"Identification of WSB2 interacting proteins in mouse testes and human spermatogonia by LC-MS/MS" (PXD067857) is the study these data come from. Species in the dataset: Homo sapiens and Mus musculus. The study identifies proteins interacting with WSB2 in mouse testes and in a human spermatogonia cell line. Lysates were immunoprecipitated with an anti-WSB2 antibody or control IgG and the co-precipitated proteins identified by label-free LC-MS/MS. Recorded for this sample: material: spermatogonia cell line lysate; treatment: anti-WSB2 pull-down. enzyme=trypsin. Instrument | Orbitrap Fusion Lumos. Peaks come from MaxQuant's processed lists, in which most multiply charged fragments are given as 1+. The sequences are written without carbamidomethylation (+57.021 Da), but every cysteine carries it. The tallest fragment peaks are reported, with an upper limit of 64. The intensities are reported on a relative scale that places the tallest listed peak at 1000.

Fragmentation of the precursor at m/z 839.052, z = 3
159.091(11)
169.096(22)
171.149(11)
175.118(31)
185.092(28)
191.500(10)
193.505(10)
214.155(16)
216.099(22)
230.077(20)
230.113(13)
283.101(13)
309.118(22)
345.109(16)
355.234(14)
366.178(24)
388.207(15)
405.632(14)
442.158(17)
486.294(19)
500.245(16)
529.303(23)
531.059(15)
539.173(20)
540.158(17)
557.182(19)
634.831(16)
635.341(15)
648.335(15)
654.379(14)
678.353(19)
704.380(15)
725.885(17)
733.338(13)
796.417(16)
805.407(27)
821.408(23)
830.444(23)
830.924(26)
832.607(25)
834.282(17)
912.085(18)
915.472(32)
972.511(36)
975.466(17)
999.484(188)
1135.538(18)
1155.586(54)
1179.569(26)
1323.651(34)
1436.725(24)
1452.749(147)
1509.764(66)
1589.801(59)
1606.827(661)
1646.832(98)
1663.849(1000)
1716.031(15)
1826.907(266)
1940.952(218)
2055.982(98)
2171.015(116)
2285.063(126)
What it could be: {"ETNDDNYGPGPSLRPPNVACWR": "99%"}
Bonds covered: 14 of 21 | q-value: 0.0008 | Source protein: Protein PRRC2C (PRRC2C, Q9Y520) | Residues: 158-179 | Species: Homo sapiens | Neutral mass: 2514.134 Da
Assignments:
  159.091 imm. W
  175.118 y1
  185.092 int. PS
  216.099 int. TN
  230.077 int. ND
  442.158 b4-H2O
  500.245 y8(2+)
  557.182 b5-H2O
  634.831 y10(2+)
  678.353 y11(2+)
  834.282 b7-H2O
  999.484 y8
  1155.586 y9
  1452.749 y12
  1509.764 y13
  1589.801 y14-NH3
  1606.827 y14
  1646.832 y15-NH3
  1663.849 y15
  1826.907 y16
  1940.952 y17
  2055.982 y18
  2171.015 y19
  2285.063 y20